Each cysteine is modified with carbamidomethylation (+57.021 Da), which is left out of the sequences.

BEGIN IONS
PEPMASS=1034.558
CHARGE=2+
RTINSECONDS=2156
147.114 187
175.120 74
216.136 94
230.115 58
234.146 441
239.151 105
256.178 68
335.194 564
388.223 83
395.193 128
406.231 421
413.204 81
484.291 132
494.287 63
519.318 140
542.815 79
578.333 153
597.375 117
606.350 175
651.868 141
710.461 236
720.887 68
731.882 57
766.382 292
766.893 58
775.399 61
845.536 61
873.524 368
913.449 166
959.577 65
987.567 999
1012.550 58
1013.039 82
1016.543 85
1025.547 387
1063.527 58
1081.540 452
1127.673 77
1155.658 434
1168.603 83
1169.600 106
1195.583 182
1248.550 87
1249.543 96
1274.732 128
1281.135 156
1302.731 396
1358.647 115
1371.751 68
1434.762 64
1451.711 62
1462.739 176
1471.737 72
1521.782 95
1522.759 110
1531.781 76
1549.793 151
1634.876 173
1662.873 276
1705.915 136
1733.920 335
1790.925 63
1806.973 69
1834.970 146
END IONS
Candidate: VRVELLYNPAFCSLATSK
Reliability: very high, 99%
Modified residues: only the fixed ones; Formula: C93H150N24O27S; Theoretical neutral mass: 2067.0823 Da; Bonds covered: 15 of 17; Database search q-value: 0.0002; From protein: Complement C3 (C3, A0A9L0RG95); Location: 935-952; Taxon: Equus caballus; Neutral mass: 2067.101 Da; Order not shown by the fragments: V1-R2, V3-E4
Identified fragments:
147.114 → y1
234.146 → y2
335.194 → y3
406.231 → y4
519.318 → y5
606.350 → y6
766.382 → y7
913.449 → y8
1081.540 → y10
1195.583 → y11
1358.647 → y12
1471.737 → y13
256.178 → b2
484.291 → b4
597.375 → b5
710.461 → b6
873.524 → b7
987.567 → b8
542.815 → b9 2+
1155.658 → b10
578.333 → b10 2+
1302.731 → b11
651.868 → b11 2+
731.882 → b12 2+
1549.793 → b13
775.399 → b13 2+
1662.873 → b14
1733.920 → b15
1834.970 → b16
216.136 → y2-H2O
388.223 → y4-H2O
1063.527 → y10-H2O
239.151 → b2-NH3
1531.781 → b13-H2O
766.893 → b13-NH3 2+
959.577 → a8
1274.732 → a11
1634.876 → a14
1705.915 → a15
1806.973 → a16
1025.547 → p-H2O 2+

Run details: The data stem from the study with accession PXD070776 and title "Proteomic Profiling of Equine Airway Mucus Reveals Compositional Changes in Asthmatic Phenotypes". Source organism: Equus caballus. Experimental condition: material: airway mucus from bronchoalveolar lavage fluid; extract: Alcian Blue precipitated mucus pellet, FASP tryptic digest. Peptides were generated by digestion with trypsin. Recorded with HCD fragmentation (instrument: Q Exactive HF).